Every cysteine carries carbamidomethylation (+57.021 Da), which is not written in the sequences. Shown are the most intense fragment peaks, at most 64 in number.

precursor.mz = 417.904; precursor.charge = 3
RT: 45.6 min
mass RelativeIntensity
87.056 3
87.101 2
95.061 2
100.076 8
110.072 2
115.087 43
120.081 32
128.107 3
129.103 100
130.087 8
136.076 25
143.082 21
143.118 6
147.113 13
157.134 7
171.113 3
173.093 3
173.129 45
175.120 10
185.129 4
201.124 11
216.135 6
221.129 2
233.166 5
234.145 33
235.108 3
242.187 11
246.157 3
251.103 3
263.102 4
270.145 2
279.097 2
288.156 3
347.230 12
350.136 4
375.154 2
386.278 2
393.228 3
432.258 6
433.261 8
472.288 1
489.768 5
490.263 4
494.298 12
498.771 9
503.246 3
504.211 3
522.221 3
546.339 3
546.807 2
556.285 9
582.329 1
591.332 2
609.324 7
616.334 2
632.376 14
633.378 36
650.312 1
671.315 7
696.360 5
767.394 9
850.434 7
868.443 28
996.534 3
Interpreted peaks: 115.09 [a2+] | 120.08 [F immonium] | 129.10 [y1-H2O+] | 130.09 [y1-NH3+] | 143.08 [b2+] | 147.11 [y1+] | 157.13 [int(AL-CO)] | 173.09 [int(TA)] | 173.13 [int(IS-CO)] | 185.13 [int(AL)] | 201.12 [int(IS)] | 216.14 [y2-H2O+] | 234.15 [y2+] | 235.11 [int(DF-CO)] | 242.19 [int(LK)] | 263.10 [int(DF)] | 347.23 [y3+] | 350.14 [int(SDF)] | 375.15 [int(TASD)] | 489.77 [y9-H2O++] | 490.26 [y9-NH3++] | 494.30 [y4+] | 498.77 [y9++] | 546.81 [y10-NH3++] | 609.32 [y5+] | 696.36 [y6+] | 767.39 [y7+] | 850.43 [y8-H2O+] | 868.44 [y8+] | 996.53 [y9+]
Suggested sequence: AALKTASDFISK
Posterior probability: 99%
Formula: C56H94N14O18
Matched intensity: 70%
Bond coverage: 10 of 11
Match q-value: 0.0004
Precursor neutral mass: 1250.690 Da

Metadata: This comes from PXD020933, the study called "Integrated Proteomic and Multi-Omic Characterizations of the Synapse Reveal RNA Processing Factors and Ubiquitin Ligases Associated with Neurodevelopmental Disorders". Organisms in this study: Homo sapiens and Mus musculus. Experimental condition: material: cortex; genotype: wild type; treatment: immunoprecipitation with anti-CUL3; time: adult; extract: immunoprecipitate. The digesting enzyme was trypsin. Precursors were fragmented using HCD; instrument: Q Exactive.